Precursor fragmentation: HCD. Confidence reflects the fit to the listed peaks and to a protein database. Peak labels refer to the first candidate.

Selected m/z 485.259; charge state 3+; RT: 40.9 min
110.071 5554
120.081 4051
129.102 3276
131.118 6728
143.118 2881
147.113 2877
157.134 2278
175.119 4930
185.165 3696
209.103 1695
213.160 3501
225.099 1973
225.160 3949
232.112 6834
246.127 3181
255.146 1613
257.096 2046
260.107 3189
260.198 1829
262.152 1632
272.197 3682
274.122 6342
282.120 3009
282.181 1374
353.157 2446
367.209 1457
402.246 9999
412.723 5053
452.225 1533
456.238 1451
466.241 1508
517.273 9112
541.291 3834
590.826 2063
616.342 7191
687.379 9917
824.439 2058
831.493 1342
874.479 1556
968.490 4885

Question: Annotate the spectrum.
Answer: 110.071 = imm. H, 175.119 = y1+, 185.165 = int. VI-CO, 209.103 = int. HA, 213.160 = int. VI, 225.099 = int. SH, 232.112 = int. C(cam)V-CO, 246.127 = a2+, 260.107 = int. C(cam)V, 274.122 = b2+, 282.120 = int. GSH, 353.157 = int. GSHA, 402.246 = y4+, 412.723 = y8++, 456.238 = y9++, 517.273 = y5+, 541.291 = y11++, 590.826 = y12++, 616.342 = y6+, 687.379 = y7+, 824.439 = y8+, 968.490 = y10+

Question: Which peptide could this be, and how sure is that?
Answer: LC(cam)VIGSHAVN(deam)GVAR, probability 99%

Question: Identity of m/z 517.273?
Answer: The ion y5+ gives the peak at m/z 517.273; it corresponds to the last 5 residues (NGVAR), charge 1+.

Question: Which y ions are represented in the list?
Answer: y1, y4, y5, y6, y7, y8, y9, y10, y11 and y12.

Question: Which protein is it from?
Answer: Glycogen phosphorylase, brain form (PYGB, P11216), residues 445 to 458.